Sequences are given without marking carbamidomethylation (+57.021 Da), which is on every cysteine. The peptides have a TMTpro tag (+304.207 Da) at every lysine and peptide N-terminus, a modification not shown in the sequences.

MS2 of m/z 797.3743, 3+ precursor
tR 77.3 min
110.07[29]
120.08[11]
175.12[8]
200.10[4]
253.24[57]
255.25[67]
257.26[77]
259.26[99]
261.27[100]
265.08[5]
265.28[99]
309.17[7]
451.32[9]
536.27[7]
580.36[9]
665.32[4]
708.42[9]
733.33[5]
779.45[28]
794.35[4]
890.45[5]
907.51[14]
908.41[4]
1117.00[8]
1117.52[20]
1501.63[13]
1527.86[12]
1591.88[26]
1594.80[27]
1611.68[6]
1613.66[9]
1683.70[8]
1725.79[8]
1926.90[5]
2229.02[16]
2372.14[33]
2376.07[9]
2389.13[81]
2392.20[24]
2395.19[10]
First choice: CAEENCFMHQAQEK [0.90]
Cleavages seen: 8 of 13; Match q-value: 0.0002; Order not shown by the fragments: C1-E3, C6-H9
Interpreted peaks: 451.32 (y1); 580.36 (y2); 708.42 (y3); 779.45 (y4); 907.51 (y5); 1725.79 (y11); 665.32 (b3); 794.35 (b4); 908.41 (b5); 1611.68 (b10); 110.07 (imm H); 120.08 (imm F)

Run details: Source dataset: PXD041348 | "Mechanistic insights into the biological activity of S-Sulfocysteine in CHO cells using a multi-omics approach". The sample comes from Cricetulus griseus. Recorded for this sample: run type: fraction series; strain: CHO-K1 GS; material: cells; extract: tryptic peptides, high pH reversed-phase fraction; fraction: fraction 2. Proteolytic enzyme: trypsin. Instrument | timsTOF Pro.